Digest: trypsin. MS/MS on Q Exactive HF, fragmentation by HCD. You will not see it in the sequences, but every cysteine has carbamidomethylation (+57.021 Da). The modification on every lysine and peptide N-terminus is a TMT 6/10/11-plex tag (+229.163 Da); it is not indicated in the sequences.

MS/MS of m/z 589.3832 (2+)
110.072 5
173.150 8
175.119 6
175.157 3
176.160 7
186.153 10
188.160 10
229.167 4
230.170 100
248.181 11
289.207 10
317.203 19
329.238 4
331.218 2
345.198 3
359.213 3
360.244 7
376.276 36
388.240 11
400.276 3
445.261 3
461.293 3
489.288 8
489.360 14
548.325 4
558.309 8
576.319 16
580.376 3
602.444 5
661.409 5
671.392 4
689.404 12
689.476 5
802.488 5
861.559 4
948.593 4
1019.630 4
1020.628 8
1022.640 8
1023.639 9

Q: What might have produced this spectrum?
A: SATSLLK
Chance of being right: 0.99

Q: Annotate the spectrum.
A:
230.170: cleaved tag
376.276: y1
317.203: b1
576.319: b4
489.360: y2
689.404: b5
388.240: b2
289.207: a1
558.309: b4-H2O
489.288: b3
360.244: a2
661.409: a5
689.476: y4
602.444: y3
802.488: b6
671.392: b5-H2O
548.325: a4
861.559: y6
580.376: precursor-H2O++
461.293: a3

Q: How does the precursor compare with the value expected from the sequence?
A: Since the calculated m/z is 589.3815, the error works out to +3.0 ppm.